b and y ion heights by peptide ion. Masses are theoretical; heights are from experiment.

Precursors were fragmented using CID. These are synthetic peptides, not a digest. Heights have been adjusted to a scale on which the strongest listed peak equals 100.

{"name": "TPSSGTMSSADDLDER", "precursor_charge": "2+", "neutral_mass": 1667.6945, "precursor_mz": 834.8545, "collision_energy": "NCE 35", "ions": [[286.14,4,"b3"],[304.16,39,"y2"],[373.17,3,"b4"],[419.19,8,"y3"],[430.19,4,"b5"],[504.22,1,"y9(2+)"],[531.24,4,"b6"],[532.27,21,"y4"],[569.74,1,"y10(2+)"],[620.26,2,"y11(2+)"],[647.30,34,"y5"],[648.77,8,"y12(2+)"],[662.28,9,"b7"],[692.29,3,"y13(2+)"],[735.80,11,"y14(2+)"],[749.31,5,"b8"],[762.33,25,"y6"],[784.33,36,"y15(2+)"],[836.35,1,"b9"],[907.38,4,"b10"],[920.40,53,"y8"],[1007.43,100,"y9"],[1022.41,17,"b11"],[1137.44,16,"b12"],[1138.47,55,"y10"],[1239.52,22,"y11"],[1250.52,4,"b13"],[1296.54,29,"y12"],[1365.55,39,"b14"],[1383.57,23,"y13"],[1470.60,16,"y14"],[1494.59,3,"b15"],[1567.65,1,"y15"]]}

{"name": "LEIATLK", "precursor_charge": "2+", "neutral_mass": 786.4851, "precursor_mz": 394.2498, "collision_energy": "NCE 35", "ions": [[147.11,1,"y1"],[216.64,1,"y4(2+)"],[243.13,63,"b2"],[260.20,1,"y2"],[273.19,1,"y5(2+)"],[337.71,1,"y6(2+)"],[356.22,5,"b3"],[361.24,4,"y3"],[427.26,1,"b4"],[432.28,17,"y4"],[528.30,2,"b5"],[545.37,100,"y5"],[641.39,1,"b6"],[674.41,15,"y6"]]}

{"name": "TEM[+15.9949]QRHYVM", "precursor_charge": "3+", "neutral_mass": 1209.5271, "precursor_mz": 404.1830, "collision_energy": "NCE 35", "ions": [[150.06,27,"y1"],[231.10,7,"b2"],[249.13,4,"y2"],[275.13,1,"y4(2+)"],[353.18,1,"y5(2+)"],[400.18,1,"b6(2+)"],[412.19,1,"y3"],[417.21,3,"y6(2+)"],[481.71,35,"b7(2+)"],[490.73,44,"y7(2+)"],[506.19,4,"b4"],[531.25,100,"b8(2+)"],[549.25,1,"y4"],[555.25,33,"y8(2+)"],[662.29,1,"b5"],[705.35,1,"y5"],[799.35,1,"b6"],[962.41,1,"b7"]]}

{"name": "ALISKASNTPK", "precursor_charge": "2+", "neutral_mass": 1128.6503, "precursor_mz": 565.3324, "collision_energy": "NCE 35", "ions": [[185.13,16,"b2"],[244.17,19,"y2"],[257.17,1,"b5(2+)"],[298.21,9,"b3"],[309.17,1,"y6(2+)"],[336.21,1,"b7(2+)"],[345.21,7,"y3"],[373.21,8,"y7(2+)"],[385.24,12,"b4"],[416.73,27,"y8(2+)"],[443.75,1,"b9(2+)"],[459.26,4,"y4"],[473.27,100,"y9(2+)"],[492.28,1,"b10(2+)"],[513.34,5,"b5"],[529.81,13,"y10(2+)"],[546.29,28,"y5"],[584.38,8,"b6"],[617.33,74,"y6"],[671.41,4,"b7"],[745.42,28,"y7"],[785.45,5,"b8"],[832.45,79,"y8"],[886.50,14,"b9"],[945.54,22,"y9"],[983.55,2,"b10"]]}

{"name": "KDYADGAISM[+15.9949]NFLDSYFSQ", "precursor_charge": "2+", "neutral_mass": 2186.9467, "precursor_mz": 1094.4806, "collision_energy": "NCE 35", "ions": [[381.18,7,"y3"],[407.19,3,"b3"],[461.22,1,"b9(2+)"],[478.23,9,"b4"],[544.24,5,"y4"],[593.26,17,"b5"],[631.27,9,"y5"],[650.28,4,"b6"],[665.29,3,"b12(2+)"],[721.32,20,"b7"],[746.30,6,"y6"],[779.35,4,"b14(2+)"],[822.86,5,"b15(2+)"],[834.40,100,"b8"],[859.38,13,"y7"],[904.40,12,"b16(2+)"],[921.43,29,"b9"],[977.93,33,"b17(2+)"],[1006.45,10,"y8"],[1021.45,48,"b18(2+)"],[1068.47,39,"b10"],[1120.49,9,"y9"],[1182.51,13,"b11"],[1267.53,6,"y10"],[1329.58,17,"b12"],[1354.56,63,"y11"],[1442.66,36,"b13"],[1467.65,12,"y12"],[1538.68,2,"y13"],[1557.69,25,"b14"],[1595.70,14,"y14"],[1644.72,12,"b15"],[1710.73,5,"y15"],[1781.77,3,"y16"],[1807.78,25,"b16"],[1944.83,2,"y17"],[1954.85,9,"b17"]]}

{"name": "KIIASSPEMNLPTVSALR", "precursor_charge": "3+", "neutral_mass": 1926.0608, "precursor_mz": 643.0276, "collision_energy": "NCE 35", "ions": [[223.64,1,"y4(2+)"],[242.19,5,"b2"],[257.17,1,"b5(2+)"],[273.17,2,"y5(2+)"],[288.20,18,"y2"],[349.22,2,"b7(2+)"],[355.27,5,"b3"],[359.24,8,"y3"],[372.22,34,"y7(2+)"],[426.31,10,"b4"],[428.77,8,"y8(2+)"],[446.27,16,"y4"],[479.26,9,"b9(2+)"],[513.34,18,"b5"],[536.28,22,"b10(2+)"],[545.34,16,"y5"],[551.31,15,"y10(2+)"],[592.82,48,"b11(2+)"],[600.37,25,"b6"],[615.83,38,"y11(2+)"],[646.39,1,"y6"],[664.36,11,"y12(2+)"],[697.42,11,"b7"],[707.87,8,"y13(2+)"],[741.41,21,"b14(2+)"],[743.44,100,"y7"],[751.39,13,"y14(2+)"],[784.92,14,"b15(2+)"],[820.44,13,"b16(2+)"],[826.47,10,"b8"],[843.45,11,"y16(2+)"],[856.53,8,"y8"],[876.98,13,"b17(2+)"],[899.99,48,"y17(2+)"],[957.51,4,"b9"],[970.57,5,"y9"],[1071.55,9,"b10"],[1101.61,1,"y10"],[1184.63,11,"b11"],[1382.73,1,"b13"],[1501.77,1,"y14"]]}

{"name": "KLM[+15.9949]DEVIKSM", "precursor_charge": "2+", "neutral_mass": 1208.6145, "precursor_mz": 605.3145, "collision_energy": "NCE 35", "ions": [[237.09,15,"y2"],[242.19,6,"b2"],[289.17,1,"y5(2+)"],[317.15,1,"b5(2+)"],[365.19,25,"y3"],[389.22,2,"b3"],[411.21,1,"y7(2+)"],[423.23,2,"b7(2+)"],[478.27,9,"y4"],[487.27,5,"b8(2+)"],[504.25,26,"b4"],[530.79,44,"b9(2+)"],[541.27,13,"y9(2+)"],[577.34,12,"y5"],[633.29,5,"b5"],[706.38,16,"y6"],[732.36,23,"b6"],[821.41,4,"y7"],[845.44,100,"b7"],[968.44,7,"y8"],[973.54,41,"b8"],[1060.57,1,"b9"],[1081.53,9,"y9"]]}

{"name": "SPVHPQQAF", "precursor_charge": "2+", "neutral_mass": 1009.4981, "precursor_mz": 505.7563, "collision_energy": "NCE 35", "ions": [[166.09,18,"y1"],[185.09,1,"b2"],[211.11,1,"b4(2+)"],[237.12,12,"y2"],[284.16,2,"b3"],[365.18,5,"y3"],[387.70,8,"b7(2+)"],[421.22,14,"b4"],[423.22,100,"b8(2+)"],[462.24,1,"y8(2+)"],[493.24,1,"y4"],[518.27,1,"b5"],[590.29,13,"y5"],[646.33,9,"b6"],[727.35,4,"y6"],[774.39,24,"b7"],[826.42,1,"y7"],[845.43,40,"b8"],[923.47,1,"y8"]]}

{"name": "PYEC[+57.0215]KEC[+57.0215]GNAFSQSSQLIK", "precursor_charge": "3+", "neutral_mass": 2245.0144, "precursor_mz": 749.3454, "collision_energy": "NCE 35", "ions": [[251.17,1,"y4(2+)"],[260.20,5,"y2"],[261.12,4,"b2"],[338.21,1,"y6(2+)"],[373.28,6,"y3"],[390.17,14,"b3"],[402.23,5,"y7(2+)"],[404.17,5,"b6(2+)"],[445.75,5,"y8(2+)"],[484.19,7,"b7(2+)"],[501.34,6,"y4"],[512.70,6,"b8(2+)"],[519.28,6,"y9(2+)"],[550.20,11,"b4"],[554.80,2,"y10(2+)"],[569.72,14,"b9(2+)"],[588.37,25,"y5"],[605.24,28,"b10(2+)"],[611.82,7,"y11(2+)"],[640.34,11,"y12(2+)"],[675.40,44,"y6"],[678.29,15,"b5"],[678.77,36,"b11(2+)"],[722.29,35,"b12(2+)"],[784.87,10,"y14(2+)"],[786.32,16,"b13(2+)"],[803.46,28,"y7"],[807.33,12,"b6"],[848.92,9,"y15(2+)"],[873.35,9,"b15(2+)"],[890.49,100,"y8"],[928.94,36,"y16(2+)"],[937.38,12,"b16(2+)"],[967.36,10,"b7"],[993.46,91,"y17(2+)"],[993.92,91,"b17(2+)"],[1037.56,65,"y9"],[1074.99,25,"y18(2+)"],[1108.60,17,"y10"],[1138.43,6,"b9"],[1209.47,4,"b10"],[1222.64,1,"y11"],[1279.66,8,"y12"],[1356.53,5,"b11"],[1443.57,2,"b12"],[1571.63,1,"b13"]]}